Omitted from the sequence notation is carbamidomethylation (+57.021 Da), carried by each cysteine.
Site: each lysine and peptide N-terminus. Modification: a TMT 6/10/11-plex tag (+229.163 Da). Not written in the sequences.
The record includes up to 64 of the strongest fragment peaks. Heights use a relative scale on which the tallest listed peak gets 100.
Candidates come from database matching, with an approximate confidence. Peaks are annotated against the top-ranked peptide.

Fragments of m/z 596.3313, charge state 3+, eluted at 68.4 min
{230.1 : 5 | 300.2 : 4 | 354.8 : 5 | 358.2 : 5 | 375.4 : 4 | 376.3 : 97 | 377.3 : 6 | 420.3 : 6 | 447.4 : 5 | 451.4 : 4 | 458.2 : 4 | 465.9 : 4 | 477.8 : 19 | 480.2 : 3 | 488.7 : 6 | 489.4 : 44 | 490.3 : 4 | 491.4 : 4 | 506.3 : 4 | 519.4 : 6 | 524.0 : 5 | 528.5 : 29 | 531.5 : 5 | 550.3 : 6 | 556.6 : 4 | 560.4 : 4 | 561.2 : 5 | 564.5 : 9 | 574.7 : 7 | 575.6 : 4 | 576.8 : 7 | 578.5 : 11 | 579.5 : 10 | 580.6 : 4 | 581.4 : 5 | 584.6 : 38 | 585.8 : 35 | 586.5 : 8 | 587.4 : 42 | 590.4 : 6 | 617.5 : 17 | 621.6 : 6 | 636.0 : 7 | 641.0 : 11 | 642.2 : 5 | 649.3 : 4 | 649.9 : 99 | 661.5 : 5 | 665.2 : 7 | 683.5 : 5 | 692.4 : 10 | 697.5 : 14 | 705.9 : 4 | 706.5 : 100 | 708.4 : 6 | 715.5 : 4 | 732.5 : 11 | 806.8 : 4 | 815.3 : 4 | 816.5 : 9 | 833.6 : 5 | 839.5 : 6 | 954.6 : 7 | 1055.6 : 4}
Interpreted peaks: 376.3 y(1) +K, 489.4 y(2) +L, 617.5 y(3) +Q, 732.5 y(4) +D, 833.6 y(5) +T, 708.4 b(4), 354.8 b(4)++, 839.5 b(5) +M, 420.3 b(5)++, 954.6 b(6) +D, 477.8 b(6)++, 1055.6 b(7) +T, 528.5 b(7)++, 649.9 b(9)++ +DQ, 706.5 b(10)++ +L, 715.5 y(4)-NH3, 816.5 y(5)-NH3, 641.0 b(9)-H2O++, 697.5 b(10)-H2O++, 377.3 y(1) iso1, 490.3 y(2) iso1
Proposed sequence: HLVEMDTDQLK [high, 99%]
Modified residues: only the fixed ones
Bonds covered: 7 of 10
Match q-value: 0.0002
Protein: Serine/threonine-protein kinase ATR (ATR, Q13535)
Location: 279-289
Organism: Homo sapiens
Stretches of unproven order: H1-E4

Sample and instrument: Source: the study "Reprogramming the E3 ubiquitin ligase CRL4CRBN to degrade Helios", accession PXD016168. The sample comes from Homo sapiens. Experimental condition: run type: fraction series; strain: Jurkat; material: cells; health: T-cell acute lymphoblastic leukemia cell line; time: 4 hours; tmt channels: vehicle (DMSO) x3, ALV1 1 µM, ALV2 1 µM; fraction: 23. Protease used: trypsin. The instrument in this experiment was Orbitrap Fusion Lumos; ions were fragmented by CID. Fragment tolerance: 0.5 m/z.